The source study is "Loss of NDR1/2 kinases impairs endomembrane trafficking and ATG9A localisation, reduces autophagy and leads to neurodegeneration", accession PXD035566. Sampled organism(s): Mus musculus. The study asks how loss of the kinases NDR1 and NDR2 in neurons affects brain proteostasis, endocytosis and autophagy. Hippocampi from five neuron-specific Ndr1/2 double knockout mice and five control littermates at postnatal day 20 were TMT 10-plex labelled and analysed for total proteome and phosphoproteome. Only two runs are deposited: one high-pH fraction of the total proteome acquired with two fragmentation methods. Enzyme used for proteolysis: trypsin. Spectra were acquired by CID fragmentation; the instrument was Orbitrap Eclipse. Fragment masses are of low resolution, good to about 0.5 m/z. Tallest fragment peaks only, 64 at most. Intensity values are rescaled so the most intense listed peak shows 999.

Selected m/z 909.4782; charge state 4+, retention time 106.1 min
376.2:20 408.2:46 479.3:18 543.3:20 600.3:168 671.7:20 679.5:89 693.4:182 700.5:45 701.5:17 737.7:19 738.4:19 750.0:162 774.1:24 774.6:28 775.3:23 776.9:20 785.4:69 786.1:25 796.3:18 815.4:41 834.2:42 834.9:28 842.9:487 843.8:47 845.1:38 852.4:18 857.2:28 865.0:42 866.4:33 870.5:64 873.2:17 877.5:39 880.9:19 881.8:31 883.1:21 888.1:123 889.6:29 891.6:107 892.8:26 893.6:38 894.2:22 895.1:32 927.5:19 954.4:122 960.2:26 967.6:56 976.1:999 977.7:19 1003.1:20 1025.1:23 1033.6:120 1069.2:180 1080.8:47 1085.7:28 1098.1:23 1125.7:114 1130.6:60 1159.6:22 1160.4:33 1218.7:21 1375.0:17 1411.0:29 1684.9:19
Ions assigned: 870.5 -> y17^2, 976.1 -> y19^2 +PN, 1033.6 -> y20^2 +D, 1069.2 -> y21^2 +A, 1125.7 -> y22^2 +L, 1218.7 -> y23^2 +W, 893.6 -> y25^3 +QN, 1411.0 -> y27^2 +AA, 700.5 -> b2 +(tmt)-K(tmt)I, 815.4 -> b3 +D, 408.2 -> b3^2, 1085.7 -> b6 +AAQ, 600.3 -> b7^2 +N, 693.4 -> b8^2 +W, 750.0 -> b9^2 +L, 842.9 -> b11^2 +AD, 891.6 -> b12^2 +P, 701.5 -> b2 iso1
Proposed sequence: (tmt)-K(tmt)IDAAQNWLADPNGGPEGEEQIRGALAEAR, 99%
Mods: a TMT 6/10/11-plex tag on the N-terminus and a TMT 6/10/11-plex tag on K1; Calculated monoisotopic mass: 3633.8905 Da; Error: -1.9 ppm; Explained intensity: 65%; Bonds covered: 11 of 29; From protein: Vinculin (Vcl, Q64727); Measured neutral mass: 3633.884 Da